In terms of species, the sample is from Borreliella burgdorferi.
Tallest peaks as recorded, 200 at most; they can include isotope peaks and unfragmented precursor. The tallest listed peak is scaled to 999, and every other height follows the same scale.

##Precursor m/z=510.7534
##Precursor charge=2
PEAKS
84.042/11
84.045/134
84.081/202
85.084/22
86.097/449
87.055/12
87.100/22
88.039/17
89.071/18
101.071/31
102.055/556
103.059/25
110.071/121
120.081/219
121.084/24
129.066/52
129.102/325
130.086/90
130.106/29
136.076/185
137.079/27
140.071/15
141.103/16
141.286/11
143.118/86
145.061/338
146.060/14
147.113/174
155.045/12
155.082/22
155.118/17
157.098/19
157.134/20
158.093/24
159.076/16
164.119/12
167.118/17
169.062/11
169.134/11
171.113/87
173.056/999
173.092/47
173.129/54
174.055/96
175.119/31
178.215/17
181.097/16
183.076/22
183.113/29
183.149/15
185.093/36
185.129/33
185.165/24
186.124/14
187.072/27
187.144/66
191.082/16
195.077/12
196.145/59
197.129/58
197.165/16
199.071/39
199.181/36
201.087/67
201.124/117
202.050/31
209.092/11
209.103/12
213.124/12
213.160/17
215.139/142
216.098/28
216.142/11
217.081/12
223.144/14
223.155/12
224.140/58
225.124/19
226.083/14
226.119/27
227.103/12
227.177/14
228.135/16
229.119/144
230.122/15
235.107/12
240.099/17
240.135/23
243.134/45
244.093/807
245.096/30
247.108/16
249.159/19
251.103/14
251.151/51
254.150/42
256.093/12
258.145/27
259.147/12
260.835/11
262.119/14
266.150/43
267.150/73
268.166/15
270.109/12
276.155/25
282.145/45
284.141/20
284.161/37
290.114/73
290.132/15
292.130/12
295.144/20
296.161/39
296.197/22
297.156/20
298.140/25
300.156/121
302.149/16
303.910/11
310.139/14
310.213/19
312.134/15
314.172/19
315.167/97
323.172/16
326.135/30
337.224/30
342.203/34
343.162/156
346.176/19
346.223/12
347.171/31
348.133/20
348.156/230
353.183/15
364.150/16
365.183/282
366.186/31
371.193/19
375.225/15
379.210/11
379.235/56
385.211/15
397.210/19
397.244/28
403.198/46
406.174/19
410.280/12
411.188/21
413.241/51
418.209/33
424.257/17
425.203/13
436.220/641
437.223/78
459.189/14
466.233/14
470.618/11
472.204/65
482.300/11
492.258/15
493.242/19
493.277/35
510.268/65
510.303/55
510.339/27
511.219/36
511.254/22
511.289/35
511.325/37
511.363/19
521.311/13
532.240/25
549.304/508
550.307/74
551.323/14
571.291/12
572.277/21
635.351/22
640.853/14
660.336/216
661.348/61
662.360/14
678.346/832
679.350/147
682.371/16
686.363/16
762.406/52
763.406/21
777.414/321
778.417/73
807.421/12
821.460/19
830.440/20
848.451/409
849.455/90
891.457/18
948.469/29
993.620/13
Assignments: nothing assigned
First choice: unknown
Measured neutral mass: 1019.492 Da